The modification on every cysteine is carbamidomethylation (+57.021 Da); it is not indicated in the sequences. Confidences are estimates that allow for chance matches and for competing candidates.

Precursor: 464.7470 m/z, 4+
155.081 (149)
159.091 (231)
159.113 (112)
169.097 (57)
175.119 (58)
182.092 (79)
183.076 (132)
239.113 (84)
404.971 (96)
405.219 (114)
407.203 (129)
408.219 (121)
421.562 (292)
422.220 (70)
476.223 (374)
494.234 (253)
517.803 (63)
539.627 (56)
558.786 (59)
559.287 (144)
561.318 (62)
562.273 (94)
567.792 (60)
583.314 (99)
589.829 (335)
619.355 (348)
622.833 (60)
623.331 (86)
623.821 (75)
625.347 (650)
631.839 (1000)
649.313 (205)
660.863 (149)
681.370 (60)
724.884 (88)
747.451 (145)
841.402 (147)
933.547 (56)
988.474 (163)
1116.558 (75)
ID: (pyro)-QAGPASVPLRSEEEFKK
P(correct): 90%
Could also be: none close
Modifications: cyclisation to pyroglutamate on the N-terminus
Mass error: +6.1 ppm
Share of listed intensity explained: 34%
Bonds covered: 6 of 16
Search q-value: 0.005
Measured neutral mass: 1854.959 Da
Explained peaks:
631.839: y10(2+)
421.562: y10(3+)
155.081: a2
183.076: b2
405.219: y14(4+)+i
583.314: y9(2+)
404.971: y14(4+)
724.884: y12(2+)
623.331: y10-NH3(2+)
681.370: y11(2+)
622.833: y10-H2O(2+)
539.627: y14(3+)

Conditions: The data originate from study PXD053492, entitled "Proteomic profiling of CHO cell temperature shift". The sample is from Cricetulus griseus. Conditions of this sample: strain: CHO-K1 (monoclonal antibody producing); material: cells; medium: SFM-II; treatment: 37 °C (no shift). Digestion of the proteins employed trypsin. Mass spectrometer Orbitrap Eclipse, fragmentation HCD.